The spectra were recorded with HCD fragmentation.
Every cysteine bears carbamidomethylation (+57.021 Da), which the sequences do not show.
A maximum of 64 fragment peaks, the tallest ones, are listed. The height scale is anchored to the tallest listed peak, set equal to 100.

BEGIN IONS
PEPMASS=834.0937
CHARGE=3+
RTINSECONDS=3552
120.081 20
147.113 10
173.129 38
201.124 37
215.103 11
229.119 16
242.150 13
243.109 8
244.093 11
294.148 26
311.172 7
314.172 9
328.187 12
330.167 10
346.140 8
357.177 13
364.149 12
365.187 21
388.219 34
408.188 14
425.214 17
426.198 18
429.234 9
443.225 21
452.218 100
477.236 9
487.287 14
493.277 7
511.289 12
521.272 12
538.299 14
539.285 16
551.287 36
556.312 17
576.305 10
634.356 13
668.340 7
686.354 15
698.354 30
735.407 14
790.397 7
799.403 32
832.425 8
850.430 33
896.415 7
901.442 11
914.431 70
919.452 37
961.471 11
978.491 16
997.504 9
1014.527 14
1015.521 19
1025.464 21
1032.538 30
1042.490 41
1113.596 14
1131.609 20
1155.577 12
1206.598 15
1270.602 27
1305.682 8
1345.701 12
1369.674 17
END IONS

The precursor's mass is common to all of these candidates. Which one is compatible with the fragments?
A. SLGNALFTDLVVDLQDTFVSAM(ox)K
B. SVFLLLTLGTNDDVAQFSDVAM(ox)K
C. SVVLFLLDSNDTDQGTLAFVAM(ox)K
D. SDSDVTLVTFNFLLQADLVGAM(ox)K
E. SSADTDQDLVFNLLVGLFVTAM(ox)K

Candidate A: SLGNALFTDLVVDLQDTFVSAM(ox)K. b and y ion matches: 19 for A, 4 for B, 3 for C, 5 for D and 3 for E.

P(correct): 99%
Labelled peaks:
120.081 Imm-F
147.113 y1
173.129 a2
201.124 b2
215.103 internal VD
229.119 internal DL
242.150 internal LQ
243.109 internal GNA
244.093 internal QD
294.148 y2
314.172 internal VVD
328.187 internal DLV
330.167 internal TDL
346.140 internal FTD-18
357.177 internal DLQ
364.149 internal FTD
365.187 y3
388.219 y4-64
425.214 b5-18
426.198 b5-17
429.234 internal TDLV
443.225 b5
452.218 y4
477.236 internal LFTD
487.287 y5-64
538.299 b6-18
539.285 b6-17
551.287 y5
556.312 b6
634.356 y6-64
686.354 b7-17
698.354 y6
735.407 y7-64
799.403 y7
850.430 y8-64
896.415 y8-18
901.442 b9-18
914.431 y8
919.452 b9
978.491 y9-64
1014.527 b10-18
1025.464 y9-17
1032.538 b10
1042.490 y9
1113.596 b11-18
1131.609 b11
1155.577 y10
1206.598 y11-64
1270.602 y11
1345.701 b13
1369.674 y12